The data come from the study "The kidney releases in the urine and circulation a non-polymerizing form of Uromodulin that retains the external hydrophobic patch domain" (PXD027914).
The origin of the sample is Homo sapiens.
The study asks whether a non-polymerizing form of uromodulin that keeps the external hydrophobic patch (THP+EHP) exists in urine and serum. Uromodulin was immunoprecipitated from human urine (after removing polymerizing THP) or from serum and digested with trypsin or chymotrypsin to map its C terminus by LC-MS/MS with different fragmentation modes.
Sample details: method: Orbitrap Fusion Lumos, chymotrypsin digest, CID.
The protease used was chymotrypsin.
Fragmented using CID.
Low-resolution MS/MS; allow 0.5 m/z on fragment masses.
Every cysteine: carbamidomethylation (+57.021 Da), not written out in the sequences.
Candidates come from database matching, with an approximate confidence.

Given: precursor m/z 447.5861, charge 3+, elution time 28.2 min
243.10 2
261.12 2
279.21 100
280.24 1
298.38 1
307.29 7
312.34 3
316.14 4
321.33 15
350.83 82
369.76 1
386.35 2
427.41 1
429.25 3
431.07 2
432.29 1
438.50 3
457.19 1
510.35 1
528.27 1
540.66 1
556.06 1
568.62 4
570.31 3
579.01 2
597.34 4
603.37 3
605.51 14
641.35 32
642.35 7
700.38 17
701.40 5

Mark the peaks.
603.37	y5
700.38	y6
350.83	y6^2+
570.31	b6
641.35	b7
321.33	b7^2+
312.34	b7-18^2+
605.51	b12^2+ or y12-18^2+
642.35	b7 isotope
701.40	y6 isotope

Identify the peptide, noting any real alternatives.
LAKADAAPDEKVL
Confidence in the match: 0.99

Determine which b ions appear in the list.
b6 and b7.